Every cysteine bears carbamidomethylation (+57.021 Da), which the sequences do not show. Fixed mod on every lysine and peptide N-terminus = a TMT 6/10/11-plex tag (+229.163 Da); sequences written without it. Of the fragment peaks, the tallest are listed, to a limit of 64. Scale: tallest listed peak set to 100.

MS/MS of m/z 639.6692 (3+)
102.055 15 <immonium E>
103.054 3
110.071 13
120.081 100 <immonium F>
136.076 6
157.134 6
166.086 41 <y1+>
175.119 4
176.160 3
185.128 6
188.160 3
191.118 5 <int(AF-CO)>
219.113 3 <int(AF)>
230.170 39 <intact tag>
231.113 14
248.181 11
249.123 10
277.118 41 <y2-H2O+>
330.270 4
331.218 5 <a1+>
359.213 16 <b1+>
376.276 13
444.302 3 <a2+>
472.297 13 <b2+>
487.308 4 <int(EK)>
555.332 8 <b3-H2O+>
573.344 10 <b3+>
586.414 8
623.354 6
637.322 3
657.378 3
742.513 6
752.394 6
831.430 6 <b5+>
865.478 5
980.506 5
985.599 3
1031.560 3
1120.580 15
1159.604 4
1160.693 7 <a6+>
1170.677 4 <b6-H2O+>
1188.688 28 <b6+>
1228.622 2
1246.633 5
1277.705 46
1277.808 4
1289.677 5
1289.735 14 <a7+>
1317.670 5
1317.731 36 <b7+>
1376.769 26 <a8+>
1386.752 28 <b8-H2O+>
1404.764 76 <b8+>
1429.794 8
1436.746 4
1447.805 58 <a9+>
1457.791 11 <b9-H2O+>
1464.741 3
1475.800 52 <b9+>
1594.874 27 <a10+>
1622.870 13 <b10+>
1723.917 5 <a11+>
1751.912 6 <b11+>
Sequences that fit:
1. ELTEEKESAFEF, probability 0.99
Formula: C81[13C]8H135N15[15N]2O29
Theoretical neutral mass: 1915.9821 Da
Precursor mass error: +1.9 ppm
Bonds covered: 10 of 11
Protein: Malate dehydrogenase, cytoplasmic (MDH1, P40925)
Location: 319-330
Observed mass: 1915.986 Da
Cleavage: one end was not made by the enzyme
Stretches of unproven order: none

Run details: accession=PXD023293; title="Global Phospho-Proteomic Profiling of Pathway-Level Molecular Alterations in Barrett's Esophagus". The sample is from Homo sapiens. Experimental condition: material: esophageal biopsy; multiplexed: Barrett's esophagus, paired adjacent normal and non-Barrett's control biopsies. The sample was digested using trypsin. The experiment used Q Exactive HF-X as its mass spectrometer. Multiply charged fragments may be listed at their singly charged m/z, since the data were charge-deconvoluted.